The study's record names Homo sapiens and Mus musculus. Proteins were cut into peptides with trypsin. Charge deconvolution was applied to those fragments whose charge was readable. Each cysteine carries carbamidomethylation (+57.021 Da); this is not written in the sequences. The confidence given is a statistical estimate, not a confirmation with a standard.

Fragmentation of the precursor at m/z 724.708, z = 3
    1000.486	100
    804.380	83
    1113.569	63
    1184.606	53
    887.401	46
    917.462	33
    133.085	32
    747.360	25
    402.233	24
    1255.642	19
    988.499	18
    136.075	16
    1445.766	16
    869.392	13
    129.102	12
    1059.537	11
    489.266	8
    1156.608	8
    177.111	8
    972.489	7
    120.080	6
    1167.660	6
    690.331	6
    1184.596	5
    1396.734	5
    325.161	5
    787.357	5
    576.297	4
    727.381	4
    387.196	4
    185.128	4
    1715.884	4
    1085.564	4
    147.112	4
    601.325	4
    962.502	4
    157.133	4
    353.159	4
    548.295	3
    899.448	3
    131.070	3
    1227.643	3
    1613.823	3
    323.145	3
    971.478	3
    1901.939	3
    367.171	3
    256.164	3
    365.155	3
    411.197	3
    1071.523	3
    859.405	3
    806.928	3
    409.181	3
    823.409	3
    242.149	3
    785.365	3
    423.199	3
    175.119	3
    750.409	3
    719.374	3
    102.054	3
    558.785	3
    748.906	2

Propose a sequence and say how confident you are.
M[Oxidation]RYVASYLLAALGGNSSPSAK
Confidence: almost certain
Also possible: none found

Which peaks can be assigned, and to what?
129.102 (y1-18); 136.075 (imm Y); 147.112 (y1); 157.133 (LA-28 internal); 185.128 (LA internal); 242.149 (ALG internal); 256.164 (LAA internal); 402.233 (y4); 489.266 (y5); 576.297 (y6); 690.331 (y7); 747.360 (y8); 787.357 (y9-17); 804.380 (y9); 823.409 (b7-64); 859.405 (a7); 869.392 (b7-18); 887.401 (b7); 899.448 (y10-18); 917.462 (y10); 971.478 (y11-17); 972.489 (a8); 988.499 (y11); 1000.486 (b8); 1059.537 (y12); 1113.569 (b9); 1156.608 (a10); 1184.606 (b10); 1227.643 (a11); 1255.642 (b11)

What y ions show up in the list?
y1, y4, y5, y6, y7, y8, y9, y10, y11 and y12.

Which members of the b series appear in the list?
b7, b8, b9, b10 and b11.